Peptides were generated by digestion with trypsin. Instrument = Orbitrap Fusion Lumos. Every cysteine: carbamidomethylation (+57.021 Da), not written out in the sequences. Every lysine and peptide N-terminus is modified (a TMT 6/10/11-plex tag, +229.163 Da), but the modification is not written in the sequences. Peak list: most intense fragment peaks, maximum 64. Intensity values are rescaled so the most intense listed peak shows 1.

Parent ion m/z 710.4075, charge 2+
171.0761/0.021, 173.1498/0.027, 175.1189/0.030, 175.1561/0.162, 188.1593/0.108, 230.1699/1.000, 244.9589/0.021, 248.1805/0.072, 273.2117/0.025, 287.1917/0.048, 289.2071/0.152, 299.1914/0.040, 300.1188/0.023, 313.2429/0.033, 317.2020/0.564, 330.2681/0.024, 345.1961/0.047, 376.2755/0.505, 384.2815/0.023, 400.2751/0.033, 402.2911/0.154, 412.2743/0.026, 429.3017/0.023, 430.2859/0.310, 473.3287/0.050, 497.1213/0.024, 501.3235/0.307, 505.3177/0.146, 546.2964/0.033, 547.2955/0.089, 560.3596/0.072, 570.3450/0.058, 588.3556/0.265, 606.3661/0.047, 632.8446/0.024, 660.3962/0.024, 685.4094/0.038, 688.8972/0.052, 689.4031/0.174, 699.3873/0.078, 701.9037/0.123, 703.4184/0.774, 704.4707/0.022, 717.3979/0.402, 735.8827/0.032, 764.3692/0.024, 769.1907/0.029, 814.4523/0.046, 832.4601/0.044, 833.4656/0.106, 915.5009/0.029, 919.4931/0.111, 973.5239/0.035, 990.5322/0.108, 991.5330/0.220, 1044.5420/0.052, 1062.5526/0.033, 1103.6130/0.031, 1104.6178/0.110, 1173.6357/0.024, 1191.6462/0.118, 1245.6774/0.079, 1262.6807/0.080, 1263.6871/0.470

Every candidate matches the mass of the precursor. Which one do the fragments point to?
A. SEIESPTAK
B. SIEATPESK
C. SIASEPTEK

C, namely SIASEPTEK. Matched b and y fragment ions: 4 for A, 7 for B and 16 for C.

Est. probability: 99%
Peak annotations: 230.1699 -> tag ion, 703.4184 -> y4, 317.2020 -> b1, 376.2755 -> y1, 717.3979 -> b5, 430.2859 -> b2, 501.3235 -> b3, 588.3556 -> b4, 689.4031 -> a5, 402.2911 -> a2, 289.2071 -> a1, 505.3177 -> y2, 919.4931 -> y6, 990.5322 -> y7, 699.3873 -> b5-H2O, 560.3596 -> a4, 570.3450 -> b4-H2O, 1044.5420 -> b8, 473.3287 -> a3, 606.3661 -> y3, 814.4523 -> b6, 832.4601 -> y5, 685.4094 -> y4-H2O, 1103.6130 -> y8, 915.5009 -> b7, 412.2743 -> b2-H2O